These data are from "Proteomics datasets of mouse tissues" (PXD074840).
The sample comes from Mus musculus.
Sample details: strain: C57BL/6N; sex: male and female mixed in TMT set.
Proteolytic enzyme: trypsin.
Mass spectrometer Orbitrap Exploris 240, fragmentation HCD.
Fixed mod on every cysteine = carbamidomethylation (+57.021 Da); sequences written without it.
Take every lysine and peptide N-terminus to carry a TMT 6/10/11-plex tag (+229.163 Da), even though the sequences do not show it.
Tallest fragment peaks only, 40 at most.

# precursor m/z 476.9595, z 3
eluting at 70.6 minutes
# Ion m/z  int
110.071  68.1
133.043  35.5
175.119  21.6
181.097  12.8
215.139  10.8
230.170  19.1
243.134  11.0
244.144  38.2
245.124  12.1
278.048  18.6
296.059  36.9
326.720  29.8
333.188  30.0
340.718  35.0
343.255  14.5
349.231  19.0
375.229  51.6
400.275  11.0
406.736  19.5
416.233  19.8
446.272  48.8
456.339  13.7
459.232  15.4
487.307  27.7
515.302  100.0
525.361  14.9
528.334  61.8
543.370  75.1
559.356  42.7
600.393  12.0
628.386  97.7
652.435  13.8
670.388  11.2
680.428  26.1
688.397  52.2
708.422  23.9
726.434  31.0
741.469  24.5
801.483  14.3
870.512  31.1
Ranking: {"EGVIIEILASR": "high, 99%"}
Formula: C61[13C]4H114N15[15N]O19; Theoretical neutral mass: 1427.8551 Da; Bonds covered: 8 of 10; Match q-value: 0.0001; Source protein: Annexin A8 (Anxa8, O35640)
Marked peaks: y1 = 175.119, y3 = 333.188, y4 = 446.272, y5 = 559.356, y6 = 688.397, y7 = 801.483, b2 = 416.233, b3 = 515.302, b4 = 628.386, b5 = 741.469, b6 = 870.512, y2-NH3 = 245.124, y6-H2O = 670.388, a3 = 487.307, a4 = 600.393, internal IE-CO = 215.139, internal IE = 243.134, cleaved tag = 230.170